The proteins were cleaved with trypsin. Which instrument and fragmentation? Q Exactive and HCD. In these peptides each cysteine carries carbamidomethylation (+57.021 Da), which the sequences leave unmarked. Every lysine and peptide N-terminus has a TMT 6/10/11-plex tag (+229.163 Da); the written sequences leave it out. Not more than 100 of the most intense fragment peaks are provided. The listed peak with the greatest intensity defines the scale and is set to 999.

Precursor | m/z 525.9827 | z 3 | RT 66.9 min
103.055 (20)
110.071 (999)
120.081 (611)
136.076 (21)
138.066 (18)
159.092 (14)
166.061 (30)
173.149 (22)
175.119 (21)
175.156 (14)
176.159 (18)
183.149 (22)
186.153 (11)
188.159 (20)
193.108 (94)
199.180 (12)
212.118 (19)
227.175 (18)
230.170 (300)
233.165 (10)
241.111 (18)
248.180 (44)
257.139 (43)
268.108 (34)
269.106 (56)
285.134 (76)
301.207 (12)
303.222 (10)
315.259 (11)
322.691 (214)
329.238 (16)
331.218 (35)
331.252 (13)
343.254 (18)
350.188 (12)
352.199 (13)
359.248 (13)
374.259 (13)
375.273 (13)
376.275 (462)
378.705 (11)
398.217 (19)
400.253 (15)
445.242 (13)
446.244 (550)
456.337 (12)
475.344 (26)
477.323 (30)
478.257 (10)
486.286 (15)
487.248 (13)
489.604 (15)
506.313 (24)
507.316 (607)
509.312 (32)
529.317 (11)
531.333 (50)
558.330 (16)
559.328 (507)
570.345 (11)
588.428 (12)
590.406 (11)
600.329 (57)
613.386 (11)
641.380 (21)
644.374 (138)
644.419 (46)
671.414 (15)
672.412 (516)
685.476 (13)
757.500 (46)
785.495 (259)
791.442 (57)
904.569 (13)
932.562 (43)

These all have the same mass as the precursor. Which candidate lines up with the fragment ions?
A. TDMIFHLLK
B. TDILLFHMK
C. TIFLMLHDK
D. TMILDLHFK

Option B.

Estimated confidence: 99%
Fragment assignments:
| m/z | ion |
|---|---|
| 110.071 | immonium H |
| 120.081 | immonium F |
| 199.180 | internal IL-28 |
| 227.175 | internal IL |
| 230.170 | cleaved tag |
| 241.111 | internal HM-28 |
| 257.139 | internal FH-28 |
| 269.106 | internal HM |
| 285.134 | internal FH |
| 303.222 | a1 |
| 322.691 | y3(2+) |
| 331.218 | b1 |
| 359.248 | y1-17 |
| 376.275 | y1 |
| 398.217 | internal LFH |
| 446.244 | b2 |
| 507.316 | y2 |
| 509.312 | y6(2+) |
| 531.333 | a3 |
| 559.328 | b3 |
| 644.374 | y3 |
| 644.419 | a4 |
| 672.412 | b4 |
| 757.500 | a5 |
| 785.495 | b5 |
| 791.442 | y4 |
| 904.569 | a6 |
| 932.562 | b6 |